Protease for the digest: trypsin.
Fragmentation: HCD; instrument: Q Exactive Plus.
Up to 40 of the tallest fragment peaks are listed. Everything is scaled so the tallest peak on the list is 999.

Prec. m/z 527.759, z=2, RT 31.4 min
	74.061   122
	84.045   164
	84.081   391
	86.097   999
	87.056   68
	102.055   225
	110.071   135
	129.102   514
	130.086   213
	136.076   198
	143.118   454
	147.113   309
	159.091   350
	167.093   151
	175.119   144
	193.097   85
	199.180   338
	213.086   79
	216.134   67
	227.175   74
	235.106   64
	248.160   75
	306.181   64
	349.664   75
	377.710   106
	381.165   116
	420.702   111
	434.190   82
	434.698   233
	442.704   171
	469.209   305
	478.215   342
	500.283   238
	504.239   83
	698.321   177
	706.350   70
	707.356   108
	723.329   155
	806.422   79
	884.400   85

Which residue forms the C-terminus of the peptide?
K, lysine.

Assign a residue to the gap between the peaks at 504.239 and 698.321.
Here the gap is 194.082, a match for histidine (H) with carbamidomethylation with its residue mass of 194.080.

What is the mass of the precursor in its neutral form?
It comes to 1053.503 Da, via (m/z − 1.00728) × 2.

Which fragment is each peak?
147.113 [y1], 504.239 [y4], 698.321 [y5], 349.664 [y5 2+], 884.400 [y6], 442.704 [y6 2+], 129.102 [y1-H2O], 130.086 [y1-NH3], 434.190 [y6-NH3 2+], 143.118 [a2], 381.165 [internal WH[+57.0215]], 84.045 [imm(E-H2O)], 84.081 [imm(K-NH3)], 86.097 [imm(L/I)], 87.056 [imm(N)], 102.055 [imm(E)], 110.071 [imm(H)], 159.091 [imm(W)]

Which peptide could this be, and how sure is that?
GIWH[+57.0215]NNEK
Chance of being right: 0.90